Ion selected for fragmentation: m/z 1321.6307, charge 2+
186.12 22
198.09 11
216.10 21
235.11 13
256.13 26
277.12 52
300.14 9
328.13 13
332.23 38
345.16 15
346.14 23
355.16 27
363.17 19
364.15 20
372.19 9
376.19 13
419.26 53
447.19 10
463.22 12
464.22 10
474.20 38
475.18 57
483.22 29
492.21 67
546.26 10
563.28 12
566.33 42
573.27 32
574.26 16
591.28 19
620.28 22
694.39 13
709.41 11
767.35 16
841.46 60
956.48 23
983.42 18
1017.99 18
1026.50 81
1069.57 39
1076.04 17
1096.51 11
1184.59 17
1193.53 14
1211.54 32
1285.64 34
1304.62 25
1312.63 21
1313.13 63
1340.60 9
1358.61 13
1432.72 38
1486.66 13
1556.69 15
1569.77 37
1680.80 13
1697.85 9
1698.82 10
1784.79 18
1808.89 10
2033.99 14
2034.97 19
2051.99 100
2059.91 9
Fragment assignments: 198.09 b2-H2O; 216.10 b2; 235.11 int SF; 277.12 int FE; 332.23 y2; 345.16 b3-H2O; 346.14 b3-NH3; 355.16 int PEQ; 363.17 b3; 364.15 int SFE; 376.19 int FEV; 419.26 y3; 463.22 int SFEV; 464.22 a4; 474.20 b4-H2O; 475.18 b4-NH3; 483.22 int PEQQ; 492.21 b4; 563.28 a5; 566.33 y4; 573.27 b5-H2O; 591.28 b5; 620.28 int PEQQH; 694.39 y5; 767.35 int PEQQHF; 841.46 y6; 956.48 y7; 1026.50 y16 2+; 1069.57 y8; 1076.04 y17 2+; 1184.59 y9; 1193.53 b10-NH3; 1285.64 y10; 1312.63 p-H2O 2+; 1313.13 p-NH3 2+; 1340.60 b11-NH3; 1432.72 y11; 1569.77 y12; 1680.80 y13-NH3; 1697.85 y13; 1784.79 b15-NH3; 2033.99 y16-H2O; 2034.97 y16-NH3; 2051.99 y16; 2059.91 b17-NH3
Top hit: QSFEVPEQQHFTDLDFQFSK(cam)K
Confidence in the match: 60%
Other contenders: QSFEVPEQQHFTDLDFQFSKK(cam) (15%)
Observed mass: 2641.247 Da

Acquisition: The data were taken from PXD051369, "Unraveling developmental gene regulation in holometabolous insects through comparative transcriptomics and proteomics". The sample was obtained from Bombyx mori. The sample: material: whole animal; time: egg, freshly laid (white); stage: egg. Proteolysis was carried out with trypsin. Run on Orbitrap Exploris 480, fragmented with HCD.